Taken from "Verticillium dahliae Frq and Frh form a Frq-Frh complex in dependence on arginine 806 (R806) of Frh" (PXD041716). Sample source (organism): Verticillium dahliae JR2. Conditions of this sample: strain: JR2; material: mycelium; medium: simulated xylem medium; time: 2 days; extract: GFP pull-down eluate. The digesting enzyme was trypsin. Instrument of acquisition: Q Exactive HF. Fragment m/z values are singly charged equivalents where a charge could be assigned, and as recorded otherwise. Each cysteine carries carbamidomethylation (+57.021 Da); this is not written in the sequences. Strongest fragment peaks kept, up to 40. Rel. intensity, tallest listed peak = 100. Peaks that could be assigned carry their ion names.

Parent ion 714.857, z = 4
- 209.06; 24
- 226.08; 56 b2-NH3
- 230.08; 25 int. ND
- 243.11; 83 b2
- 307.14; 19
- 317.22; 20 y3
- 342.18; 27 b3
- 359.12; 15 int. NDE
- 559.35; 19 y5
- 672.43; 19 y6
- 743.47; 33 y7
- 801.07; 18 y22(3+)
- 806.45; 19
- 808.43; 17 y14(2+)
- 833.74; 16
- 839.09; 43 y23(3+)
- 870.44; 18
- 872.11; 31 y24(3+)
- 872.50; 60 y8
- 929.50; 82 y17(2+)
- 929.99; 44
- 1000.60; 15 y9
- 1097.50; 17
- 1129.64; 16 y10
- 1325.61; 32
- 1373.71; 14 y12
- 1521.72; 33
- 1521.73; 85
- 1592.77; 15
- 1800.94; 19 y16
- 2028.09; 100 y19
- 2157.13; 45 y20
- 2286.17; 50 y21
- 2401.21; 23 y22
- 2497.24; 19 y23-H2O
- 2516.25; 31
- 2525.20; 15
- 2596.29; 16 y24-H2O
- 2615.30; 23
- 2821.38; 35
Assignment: NQVNDEEGLGGKIEDEEKEAILEAVK 0.99
Chemical formula: C120H198N32O48
Calculated monoisotopic mass: 2855.4036 Da
Backbone bonds with an ion: 17 of 25
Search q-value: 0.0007
From protein: Endoplasmic reticulum chaperone BiP (BJF96_g2761, A0AA44WLV1)
Location: 585-610
Protein's organism: Verticillium dahliae
Neutral mass: 2855.399 Da